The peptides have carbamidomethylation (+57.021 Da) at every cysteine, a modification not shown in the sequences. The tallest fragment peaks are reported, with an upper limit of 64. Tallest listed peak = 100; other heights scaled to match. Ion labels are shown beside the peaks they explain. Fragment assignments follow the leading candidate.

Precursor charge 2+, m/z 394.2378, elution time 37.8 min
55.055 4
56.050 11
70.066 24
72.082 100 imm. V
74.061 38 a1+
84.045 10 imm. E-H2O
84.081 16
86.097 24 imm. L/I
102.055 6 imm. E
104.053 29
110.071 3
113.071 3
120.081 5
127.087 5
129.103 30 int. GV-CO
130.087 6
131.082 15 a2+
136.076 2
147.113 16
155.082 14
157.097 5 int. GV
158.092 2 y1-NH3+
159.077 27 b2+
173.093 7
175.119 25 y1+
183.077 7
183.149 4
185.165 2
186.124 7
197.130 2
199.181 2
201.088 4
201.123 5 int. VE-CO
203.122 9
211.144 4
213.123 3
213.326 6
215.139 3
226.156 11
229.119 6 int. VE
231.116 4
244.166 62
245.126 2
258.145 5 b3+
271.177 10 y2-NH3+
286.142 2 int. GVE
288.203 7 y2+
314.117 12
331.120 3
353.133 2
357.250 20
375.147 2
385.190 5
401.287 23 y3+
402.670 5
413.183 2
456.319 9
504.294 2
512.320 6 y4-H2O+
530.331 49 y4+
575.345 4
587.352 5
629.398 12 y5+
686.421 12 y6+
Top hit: TGVEIIR (99%)
Molecular formula: C34H62N10O11; Calculated monoisotopic mass: 786.4600 Da; Precursor error: +1.4 ppm; Matched intensity: 55%; Backbone bonds with an ion: 6 of 6; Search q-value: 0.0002; Measured neutral mass: 786.461 Da; Stretches of unproven order: none

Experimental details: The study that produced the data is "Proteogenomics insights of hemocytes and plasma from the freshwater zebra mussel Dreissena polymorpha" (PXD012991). The biological material was derived from Dreissena polymorpha. enzyme=trypsin. The data come from Q Exactive.